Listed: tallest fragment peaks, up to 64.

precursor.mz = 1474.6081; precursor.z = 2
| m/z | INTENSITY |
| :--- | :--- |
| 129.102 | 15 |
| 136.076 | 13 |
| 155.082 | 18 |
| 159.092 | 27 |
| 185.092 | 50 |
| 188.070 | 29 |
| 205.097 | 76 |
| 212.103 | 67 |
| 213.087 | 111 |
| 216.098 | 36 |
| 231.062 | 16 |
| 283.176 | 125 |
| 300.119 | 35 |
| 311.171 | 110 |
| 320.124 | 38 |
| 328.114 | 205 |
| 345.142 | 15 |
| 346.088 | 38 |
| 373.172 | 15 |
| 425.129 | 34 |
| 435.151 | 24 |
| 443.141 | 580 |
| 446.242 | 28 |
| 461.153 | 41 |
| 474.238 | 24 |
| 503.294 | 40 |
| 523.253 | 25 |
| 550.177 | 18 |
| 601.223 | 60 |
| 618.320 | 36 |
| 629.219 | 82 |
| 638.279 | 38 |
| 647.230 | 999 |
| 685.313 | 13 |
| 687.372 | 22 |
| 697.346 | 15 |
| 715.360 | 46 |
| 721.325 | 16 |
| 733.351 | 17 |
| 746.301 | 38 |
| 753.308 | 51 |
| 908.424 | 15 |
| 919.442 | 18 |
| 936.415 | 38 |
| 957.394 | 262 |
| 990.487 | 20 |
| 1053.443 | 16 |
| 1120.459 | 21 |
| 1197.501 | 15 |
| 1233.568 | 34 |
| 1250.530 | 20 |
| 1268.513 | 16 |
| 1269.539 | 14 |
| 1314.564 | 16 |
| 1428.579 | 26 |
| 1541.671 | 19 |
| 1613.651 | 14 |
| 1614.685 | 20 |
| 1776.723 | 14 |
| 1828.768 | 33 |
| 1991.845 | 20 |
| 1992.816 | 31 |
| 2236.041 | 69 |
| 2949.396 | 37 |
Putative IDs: {"TNPSDGLGGHC[+57.0215]TAC[+57.0215]LTGEYPGGVPDDDW": "very high, 99%"}
Monoisotopic mass: 2947.2025 Da | Backbone bonds with an ion: 13 of 27 | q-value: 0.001
Assigned peaks: 136.08 = Y immonium, 155.08 = int(PG), 159.09 = W immonium, 185.09 = int(PS), 205.10 = y1, 212.10 = int(NP), 213.09 = int(PD), 216.10 = b2, 231.06 = int(DD), 300.12 = int(PSD), 311.17 = int(PGGV), 320.12 = y2, 328.11 = int(PDD), 346.09 = int(DDD), 373.17 = int(SDGL), 435.15 = y3, 443.14 = int(PDDD), 523.25 = int(PGGVPD), 550.18 = y4, 629.22 = y5-H2O, 647.23 = y5, 685.31 = b7, 746.30 = y6, 908.42 = a10, 936.42 = b10, 957.39 = y9, 1120.46 = y10, 1197.50 = b12, 1250.53 = b13-H2O, 1428.58 = b14, 1828.77 = b18, 1991.85 = b19

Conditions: Species listed for the study: Spodoptera frugiperda and Trichoplusia ni. Peptides were produced with trypsin as the protease. Multiply charged fragments may be listed at their singly charged m/z, since the data were charge-deconvoluted.